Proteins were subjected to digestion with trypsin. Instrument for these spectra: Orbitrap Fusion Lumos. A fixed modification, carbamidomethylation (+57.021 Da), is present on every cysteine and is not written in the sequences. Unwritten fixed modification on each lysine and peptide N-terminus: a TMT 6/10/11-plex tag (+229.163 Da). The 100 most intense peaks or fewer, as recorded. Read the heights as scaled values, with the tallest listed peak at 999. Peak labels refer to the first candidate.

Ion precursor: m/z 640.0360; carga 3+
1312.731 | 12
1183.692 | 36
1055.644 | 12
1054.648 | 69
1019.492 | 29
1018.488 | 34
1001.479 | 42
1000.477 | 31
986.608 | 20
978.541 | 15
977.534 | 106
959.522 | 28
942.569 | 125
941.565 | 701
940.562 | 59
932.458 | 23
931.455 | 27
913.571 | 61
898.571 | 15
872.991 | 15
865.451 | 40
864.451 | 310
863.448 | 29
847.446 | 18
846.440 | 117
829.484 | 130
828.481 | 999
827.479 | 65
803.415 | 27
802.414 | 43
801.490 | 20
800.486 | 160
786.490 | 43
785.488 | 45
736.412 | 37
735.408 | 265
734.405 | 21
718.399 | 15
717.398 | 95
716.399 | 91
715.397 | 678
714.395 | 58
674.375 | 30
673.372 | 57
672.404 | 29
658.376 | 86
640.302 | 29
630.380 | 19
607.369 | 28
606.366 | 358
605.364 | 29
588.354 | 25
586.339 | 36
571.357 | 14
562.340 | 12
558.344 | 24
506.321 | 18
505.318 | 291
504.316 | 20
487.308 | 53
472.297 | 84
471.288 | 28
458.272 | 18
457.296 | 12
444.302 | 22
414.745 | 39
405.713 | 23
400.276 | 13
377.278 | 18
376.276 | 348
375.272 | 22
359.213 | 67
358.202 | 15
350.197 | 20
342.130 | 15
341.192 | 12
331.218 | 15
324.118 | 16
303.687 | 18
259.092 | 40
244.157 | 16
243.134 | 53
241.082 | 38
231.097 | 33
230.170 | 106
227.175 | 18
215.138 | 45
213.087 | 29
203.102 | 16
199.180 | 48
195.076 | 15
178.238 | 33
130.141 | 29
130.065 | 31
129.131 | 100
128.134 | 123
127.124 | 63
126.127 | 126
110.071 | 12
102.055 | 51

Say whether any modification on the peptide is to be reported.
None to report.

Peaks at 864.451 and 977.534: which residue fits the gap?
The residue mass of leucine or isoleucine (L/I) is 113.084, which matches the gap of 113.083.

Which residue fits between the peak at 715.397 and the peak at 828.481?
Peak-to-peak difference 113.084; matches leucine or isoleucine (L/I), residue mass 113.084.

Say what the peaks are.
y1 +K (376.276), y2 +E (505.318), y3 +T (606.366), y3(2+) (303.687), y4 +E (735.408), y5 +E (864.451), y6 +I (977.534), b1 +E (359.213), b2 +L (472.297), b3 +W (658.376), b4 +G (715.397), b5 +L (828.481), b6 +L (941.565), b7 +I (1054.648), b8 +E (1183.692), b9 +E (1312.731), y2-18 (487.308), y2-18(2+) (244.157), y3-18 (588.354), y4-18 (717.398), y5-18 (846.440), y6-18 (959.522), a1 (331.218), a2 (444.302), a3 (630.380), a5 (800.486), a6 (913.571), int. LL-28 (199.180), int. ET-28 (203.102), int. ET-18 (213.087), int. IE-28 (215.138), int. LL (227.175), int. ET (231.097), int. EE-18 (241.082), int. IE (243.134), int. EE (259.092), imm(E) (102.055), intact tag (230.170), reporter ion (126.127), reporter ion (127.124), reporter ion (128.134), reporter ion (129.131), reporter ion (130.141), y1 M+1 (377.278), y2 M+1 (506.321), y3 M+1 (607.369), b4 M+1 (716.399), y4-18 M+1 (718.399), y4 M+1 (736.412), a5 M+1 (801.490), b5 M+1 (829.484), y5-18 M+1 (847.446), y5 M+1 (865.451), b6 M+1 (942.569), y6 M+1 (978.541), b7 M+1 (1055.644)

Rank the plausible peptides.
ELWGLLIEETEK
How sure: almost certain

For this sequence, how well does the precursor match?
Referenced to the computed m/z of 640.0361, the error is -0.2 ppm.

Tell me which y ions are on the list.
y1, y2, y3, y4, y5 and y6.